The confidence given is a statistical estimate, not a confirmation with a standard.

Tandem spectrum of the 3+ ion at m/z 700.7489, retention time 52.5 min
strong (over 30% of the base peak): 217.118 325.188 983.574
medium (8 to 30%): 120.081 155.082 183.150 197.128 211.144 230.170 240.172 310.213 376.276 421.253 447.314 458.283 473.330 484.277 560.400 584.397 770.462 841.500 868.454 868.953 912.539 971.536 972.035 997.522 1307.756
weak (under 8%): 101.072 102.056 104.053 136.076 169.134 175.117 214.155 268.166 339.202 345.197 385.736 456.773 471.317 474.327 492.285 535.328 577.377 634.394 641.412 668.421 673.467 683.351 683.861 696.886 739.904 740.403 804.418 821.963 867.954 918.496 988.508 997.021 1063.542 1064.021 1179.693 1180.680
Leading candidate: [TMT6plex]-QILGEAAAPVQPLVPGIPT 99%
PTMs: a TMT 6/10/11-plex tag on the N-terminus
Formula: C94[13C]4H163N22[15N]O27
Calculated mass: 2099.2193 Da
Intensity explained: 47%
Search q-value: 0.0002
Protein: ATP-binding cassette sub-family D member 1 (Abcd1, D3ZHR2)
Precursor neutral mass: 2099.225 Da
Order taken from the database: Q1-I2, P9-V10, P12-V14, P15-I17, P18-T19
Fragment annotation: {"101.07": "immonium Q", "102.06": "y1-H2O", "217.12": "y2", "230.17": "cleaved tag", "268.17": "internal-APV", "310.21": "internal-PLV", "325.19": "internal-PVQ", "339.20": "internal-QPL", "471.32": "b2", "484.28": "y5", "535.33": "internal-PVQPL", "584.40": "b3", "634.39": "internal-PVQPLV", "641.41": "b4", "770.46": "b5", "841.50": "b6", "912.54": "b7", "983.57": "b8", "1179.69": "b10", "1307.76": "b11"}

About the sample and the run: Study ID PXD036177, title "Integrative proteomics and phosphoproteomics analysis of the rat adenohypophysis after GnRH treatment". Source species: Rattus norvegicus. Experimental condition: material: adenohypophysis; multiplexed conditions: negative control and GnRH (gonadorelin) treated. The proteins were cleaved with trypsin. Mass spectrometer: Q Exactive HF. Fragmentation method: HCD.